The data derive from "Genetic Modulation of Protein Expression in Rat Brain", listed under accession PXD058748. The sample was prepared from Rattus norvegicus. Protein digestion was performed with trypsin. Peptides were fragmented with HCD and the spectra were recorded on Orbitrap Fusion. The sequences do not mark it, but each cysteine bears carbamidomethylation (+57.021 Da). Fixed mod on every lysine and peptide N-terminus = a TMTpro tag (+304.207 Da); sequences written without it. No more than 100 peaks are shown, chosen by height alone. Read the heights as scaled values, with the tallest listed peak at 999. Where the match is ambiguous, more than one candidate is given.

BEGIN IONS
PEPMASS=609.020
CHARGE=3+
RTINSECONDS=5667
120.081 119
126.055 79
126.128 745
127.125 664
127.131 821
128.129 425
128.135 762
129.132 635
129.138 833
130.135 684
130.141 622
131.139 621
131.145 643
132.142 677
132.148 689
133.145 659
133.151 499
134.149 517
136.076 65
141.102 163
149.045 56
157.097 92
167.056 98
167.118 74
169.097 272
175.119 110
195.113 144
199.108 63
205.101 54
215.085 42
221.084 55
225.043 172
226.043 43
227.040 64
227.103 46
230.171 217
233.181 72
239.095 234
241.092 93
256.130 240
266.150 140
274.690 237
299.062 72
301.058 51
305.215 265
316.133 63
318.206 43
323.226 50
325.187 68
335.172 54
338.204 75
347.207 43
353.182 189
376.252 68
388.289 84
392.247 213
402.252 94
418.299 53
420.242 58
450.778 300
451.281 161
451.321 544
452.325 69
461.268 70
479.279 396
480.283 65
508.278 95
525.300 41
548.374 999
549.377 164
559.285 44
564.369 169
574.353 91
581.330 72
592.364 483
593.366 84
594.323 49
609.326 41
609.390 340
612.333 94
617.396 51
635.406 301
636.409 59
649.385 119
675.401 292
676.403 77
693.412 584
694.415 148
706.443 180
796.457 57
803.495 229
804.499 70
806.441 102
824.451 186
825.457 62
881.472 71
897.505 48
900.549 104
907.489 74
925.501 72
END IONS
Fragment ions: 451.321 is y1+ +K; 548.374 is y2+ +P; 274.690 is y2++; 635.406 is y3+ +S; 318.206 is y3++; 706.443 is y4+ +A; 803.495 is y5+ +P; 402.252 is y5++; 900.549 is y6+ +P; 450.778 is y6++; 392.247 is b1+ +S; 479.279 is b2+ +S; 592.364 is b3+ +I; 693.412 is b4+ +T; 824.451 is b5+ +M; 925.501 is b6+ +T; 617.396 is y3-H2O+; 461.268 is b2-H2O+; 574.353 is b3-H2O+; 675.401 is b4-H2O+; 806.441 is b5-H2O+; 907.489 is b6-H2O+; 564.369 is a3+; 796.457 is a5+; 897.505 is a6+; 141.102 is PA-CO internal; 167.118 is PP-CO internal; 169.097 is PA internal; 195.113 is PP internal; 199.108 is TP internal; 256.130 is PAS internal; 266.150 is PPA internal; 353.182 is PPAS internal; 305.215 is intact tag; 126.128 is reporter ion; 127.125 is reporter ion; 127.131 is reporter ion; 128.129 is reporter ion; 128.135 is reporter ion; 129.132 is reporter ion; 129.138 is reporter ion; 130.135 is reporter ion; 130.141 is reporter ion; 131.139 is reporter ion; 131.145 is reporter ion; 132.142 is reporter ion; 132.148 is reporter ion; 133.145 is reporter ion; 133.151 is reporter ion; 134.149 is reporter ion; 451.281 is y6++ isotope; 452.325 is y1+ isotope; 480.283 is b2+ isotope; 549.377 is y2+ isotope; 593.366 is b3+ isotope; 636.409 is y3+ isotope; 676.403 is b4-H2O+ isotope; 694.415 is b4+ isotope; 804.499 is y5+ isotope; 825.457 is b5+ isotope
Candidate: SSITMTPPASPK, probability 99%
PTMs: only the fixed ones | Elemental formula: C68[13C]14H139N15[15N]4O24S | Calculated monoisotopic mass: 1824.0312 Da | Cleavages seen: 11 of 11 | Protein's organism: Rattus norvegicus | Observed mass: 1824.038 Da | Order not fixed by the main ion series: none